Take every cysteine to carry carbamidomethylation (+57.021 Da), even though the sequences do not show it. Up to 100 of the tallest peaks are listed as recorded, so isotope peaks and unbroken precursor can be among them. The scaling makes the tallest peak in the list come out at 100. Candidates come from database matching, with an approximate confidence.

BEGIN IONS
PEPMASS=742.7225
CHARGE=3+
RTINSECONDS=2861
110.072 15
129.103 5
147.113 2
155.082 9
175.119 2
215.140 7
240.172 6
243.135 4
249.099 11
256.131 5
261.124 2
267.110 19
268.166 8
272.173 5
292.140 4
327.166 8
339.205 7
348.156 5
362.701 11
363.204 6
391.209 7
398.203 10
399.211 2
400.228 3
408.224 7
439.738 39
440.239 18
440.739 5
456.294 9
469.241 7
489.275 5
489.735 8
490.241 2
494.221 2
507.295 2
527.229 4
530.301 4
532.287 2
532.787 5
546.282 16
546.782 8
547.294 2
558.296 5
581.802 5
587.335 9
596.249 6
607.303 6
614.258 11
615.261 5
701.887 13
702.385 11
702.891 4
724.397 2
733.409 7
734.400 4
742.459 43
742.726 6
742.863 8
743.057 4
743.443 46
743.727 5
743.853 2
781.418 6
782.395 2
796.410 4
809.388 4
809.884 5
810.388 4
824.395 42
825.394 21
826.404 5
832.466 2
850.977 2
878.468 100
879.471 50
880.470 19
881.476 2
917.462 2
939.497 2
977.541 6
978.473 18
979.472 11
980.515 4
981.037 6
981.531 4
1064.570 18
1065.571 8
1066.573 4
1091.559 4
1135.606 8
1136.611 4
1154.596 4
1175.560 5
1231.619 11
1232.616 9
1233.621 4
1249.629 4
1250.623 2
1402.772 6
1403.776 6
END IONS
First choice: (+42.01)-SHPYSPLPGLASVPGHMALPR - 99%
Modifications: acetylation on the N-terminus
Monoisotopic mass: 2225.1415 Da
Error: +1.9 ppm
Share of listed intensity explained: 74%
Organism: Homo sapiens
Measured neutral mass: 2225.146 Da
Stretches of unproven order: S1-H2, P3-Y4, P6-L7, P8-G9, A18-L19
What each peak is:
- y_8, 878.468
- y_8 M+1, 879.471
- b_7, 824.395
- y_8++, 439.738
- b_7 M+1, 825.394
- b_2, 267.110
- y_8 M+2, 880.470
- b_9, 978.473
- y_8++ M+1, 440.239
- y_10, 1064.570
- b_10++, 546.282
- imm(H), 110.072
- y_14++, 701.887
- y_6++, 362.701
- b_12-H2O, 1231.619
- b_9 M+1, 979.472
- b_5, 614.258
- b_2-H2O, 249.099
- y_14++ M+1, 702.385
- int. PG, 155.082
- y_4, 456.294
- b_12-H2O M+1, 1232.616
- y_5, 587.335
- b_10++ M+1, 546.782
- b_9++, 489.735
- y_11, 1135.606
- y_10 M+1, 1065.571
- int. LPG, 268.166
- int. PGLA, 339.205
- y_7++, 391.209
- y_6++ M+1, 363.204
- y_9, 977.541
- y_14, 1402.772
- y_14 M+1, 1403.776
- b_5-H2O, 596.249
- parent+++, 742.726
- y_7, 781.418
- int. PGHMAL, 607.303
- b_7 M+2, 826.404
- y_2, 272.173
- int. PYSPL, 558.296
- b_11++, 581.802
- y_8++ M+2, 440.739
- y_9++, 489.275
- y_10++, 532.787
- int. PYS, 348.156
- b_5 M+1, 615.261
- y_19++, 980.515
- b_12, 1249.629
- y_10 M+2, 1066.573
- b_12-H2O M+2, 1233.621
- y_11 M+1, 1136.611
- b_10, 1091.559
- y_14++ M+2, 702.891
- b_4, 527.229
- parent+++ M+1, 743.057
- int. PGH, 292.140
- y_8 M+3, 881.476
- int. PGHMA, 494.221
- b_9++ M+1, 490.241
- b_12 M+1, 1250.623
- y_6, 724.397
- int. PY, 261.124
- y_1, 175.119

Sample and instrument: The sample was obtained from Homo sapiens. Protease: trypsin. The peptide ions were fragmented by HCD.